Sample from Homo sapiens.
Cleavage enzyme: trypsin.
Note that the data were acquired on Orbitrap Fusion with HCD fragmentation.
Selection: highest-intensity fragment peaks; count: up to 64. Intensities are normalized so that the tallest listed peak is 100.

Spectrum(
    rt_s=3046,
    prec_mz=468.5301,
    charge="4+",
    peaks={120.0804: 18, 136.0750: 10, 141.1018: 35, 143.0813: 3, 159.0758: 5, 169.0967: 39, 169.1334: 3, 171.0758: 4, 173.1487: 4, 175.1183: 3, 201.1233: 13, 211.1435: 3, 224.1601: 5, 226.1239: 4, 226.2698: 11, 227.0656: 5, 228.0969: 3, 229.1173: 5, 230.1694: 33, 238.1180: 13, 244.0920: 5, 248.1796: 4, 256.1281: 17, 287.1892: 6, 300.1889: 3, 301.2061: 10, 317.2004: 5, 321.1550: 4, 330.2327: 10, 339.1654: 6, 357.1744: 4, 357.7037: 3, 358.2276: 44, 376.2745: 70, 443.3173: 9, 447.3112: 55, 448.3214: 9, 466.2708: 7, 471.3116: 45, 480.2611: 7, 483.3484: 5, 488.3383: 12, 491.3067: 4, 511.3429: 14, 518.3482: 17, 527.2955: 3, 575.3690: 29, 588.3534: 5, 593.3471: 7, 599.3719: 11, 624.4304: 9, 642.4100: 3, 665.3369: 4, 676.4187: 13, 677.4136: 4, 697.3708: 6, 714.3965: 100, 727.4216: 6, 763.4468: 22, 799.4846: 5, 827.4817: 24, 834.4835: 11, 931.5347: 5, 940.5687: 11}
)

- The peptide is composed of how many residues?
  The peptide has 15 residues.

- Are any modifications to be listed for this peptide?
  Yes. Mods: a TMT 6/10/11-plex tag on the N-terminus, deamidation on N5 and a TMT 6/10/11-plex tag on K15.

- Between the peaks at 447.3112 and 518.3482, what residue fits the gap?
  The distance between the peaks is 71.0370, which fits the residue mass of alanine (A), 71.0371.

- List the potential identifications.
  [TMT6plex]-GALQN[Deamidated]IIPASTGAAK[TMT6plex]
ID confidence: almost certain, 99%

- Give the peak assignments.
  376.2745 -> y1 +K[TMT6plex]; 447.3112 -> y2 +A; 224.1601 -> y2^2; 518.3482 -> y3 +A; 575.3690 -> y4 +G; 676.4187 -> y5 +T; 763.4468 -> y6 +S; 834.4835 -> y7 +A; 931.5347 -> y8 +P; 466.2708 -> y8^2; 287.1892 -> b1 +[TMT6plex]-G; 358.2276 -> b2 +A; 471.3116 -> b3 +L; 599.3719 -> b4 +Q; 714.3965 -> b5 +N[Deamidated]; 827.4817 -> b6 +I; 940.5687 -> b7 +I; 697.3708 -> b5-NH3; 330.2327 -> a2; 443.3173 -> a3; 799.4846 -> a6; 141.1018 -> int PA-CO; 143.0813 -> int AA; 159.0758 -> int AS; 169.0967 -> int PA; 201.1233 -> int N[Deamidated]I-CO; 211.1435 -> int IP; 229.1173 -> int N[Deamidated]I; 238.1180 -> int PAS-H2O; 244.0920 -> int QN[Deamidated]; 256.1281 -> int PAS; 357.1744 -> int LQN[Deamidated]; 230.1694 -> cleaved tag

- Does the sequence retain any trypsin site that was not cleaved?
  No site was missed.

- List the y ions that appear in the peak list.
  y1, y2, y3, y4, y5, y6, y7 and y8.

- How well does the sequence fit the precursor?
  That is an error of -0.9 ppm, since the calculated m/z is 468.5305.

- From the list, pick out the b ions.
  b1, b2, b3, b4, b5, b6 and b7.